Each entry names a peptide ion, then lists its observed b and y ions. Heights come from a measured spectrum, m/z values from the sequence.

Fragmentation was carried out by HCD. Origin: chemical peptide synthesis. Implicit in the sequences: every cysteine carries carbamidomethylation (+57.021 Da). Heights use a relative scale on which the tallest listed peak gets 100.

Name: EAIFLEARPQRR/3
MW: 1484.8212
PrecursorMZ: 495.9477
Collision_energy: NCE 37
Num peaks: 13
175.1190 75 y1
201.0870 38 b2
278.6693 2 y4++
314.1711 6 b3
356.7199 2 y5++
392.2385 32 y6++
456.7597 33 y7++
461.2395 2 b4
513.3018 65 y8++
556.3314 11 y4
586.8360 100 y9++
643.3780 21 y10++
678.8966 5 y11++

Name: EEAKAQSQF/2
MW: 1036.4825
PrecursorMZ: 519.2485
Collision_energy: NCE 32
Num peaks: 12
166.0863 100 y1
259.0925 16 b2
294.1448 9 y2
381.1768 6 y3
509.2354 13 y4
529.2617 9 b5
580.2725 15 y5
657.3203 10 b6
744.3522 15 b7
779.4046 25 y7
872.4108 7 b8
908.4472 4 y8

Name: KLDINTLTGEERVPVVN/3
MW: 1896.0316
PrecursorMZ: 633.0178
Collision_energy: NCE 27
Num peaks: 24
133.0608 40 y1
232.1292 9 y2
242.1863 1 b2
343.1976 4 b6++
357.2133 2 b3
399.7396 2 b7++
428.2504 7 y4
450.2635 6 b8++
470.2973 1 b4
584.3402 2 b5
683.4199 1 y6
685.3879 16 b6
685.8674 12 b12++
735.4016 51 b13++
783.9279 5 b14++
798.4720 8 b7
812.4625 2 y7
833.4622 100 b15++
882.9963 62 b16++
899.5197 4 b8
956.5411 2 b9
998.5266 2 y9
1085.5837 2 b10
1099.5742 4 y10

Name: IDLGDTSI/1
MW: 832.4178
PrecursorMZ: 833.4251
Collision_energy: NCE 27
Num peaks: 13
132.1019 5 y1
219.1339 31 y2
229.1183 100 b2
320.1816 26 y3
342.2024 36 b3
399.2238 19 b4
435.2086 11 y4
492.2300 19 y5
514.2507 89 b5
605.3141 74 y6
615.2985 76 b6
702.3304 58 b7
720.3410 14 y7

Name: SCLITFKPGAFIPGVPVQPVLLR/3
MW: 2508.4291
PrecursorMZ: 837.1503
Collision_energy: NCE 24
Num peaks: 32
175.1190 1 y1
248.0699 12 b2
361.1540 18 b3
461.2976 40 y8++
474.2381 9 b4
510.8318 3 y9++
575.2858 4 b5
587.8690 80 y11++
597.4083 12 y5
611.8181 7 b11++
644.4110 4 y12++
668.3601 4 b12++
722.3542 5 b6
725.4669 6 y6
745.3972 3 b14++
794.9315 4 b15++
824.5353 3 y7
830.5009 2 y16++
850.4492 2 b7
894.5483 2 y17++
921.5880 100 y8
968.0826 3 y18++
1018.6064 9 y19++
1020.6564 2 y9
1075.1484 6 y20++
1075.5604 2 b10
1077.6779 6 y10
1131.6904 3 y21++
1174.7307 58 y11
1222.6289 16 b11
1335.7130 37 b12
1588.8556 7 b15